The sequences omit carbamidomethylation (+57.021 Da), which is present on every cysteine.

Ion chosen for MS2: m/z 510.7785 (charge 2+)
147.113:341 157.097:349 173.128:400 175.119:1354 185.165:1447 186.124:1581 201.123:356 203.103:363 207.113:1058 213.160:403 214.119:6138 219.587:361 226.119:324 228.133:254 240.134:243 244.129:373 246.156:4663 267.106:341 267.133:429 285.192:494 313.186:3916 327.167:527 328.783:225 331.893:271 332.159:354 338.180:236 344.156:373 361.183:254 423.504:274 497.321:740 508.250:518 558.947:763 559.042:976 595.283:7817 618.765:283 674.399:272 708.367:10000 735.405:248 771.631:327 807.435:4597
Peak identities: y6 = 708.367, y5 = 595.283, b2 = 214.119, y2 = 246.156, y7 = 807.435, b3 = 313.186, a2 = 186.124, internal IV-28 = 185.165, y1 = 175.119, y4 = 508.250, a3 = 285.192, internal IV = 213.160, internal IS-28 = 173.128, y3-17 = 344.156, internal IS = 201.123, y3 = 361.183
Likeliest peptide: (carb)-GIVISFDAR - 0.99
Modifications: carbamylation on the N-terminus; Bond coverage: 7 of 8; Protein's organism: Homo sapiens; Order taken from the database: G1-I2

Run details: The sample analysed here came from Homo sapiens. Sample conditions: strain: NB4; material: cells; medium: RPMI-1640; method: label-free nanoLC-MS/MS, Q Exactive, Top10 HCD. Digestion was done with trypsin. Fragmented by HCD.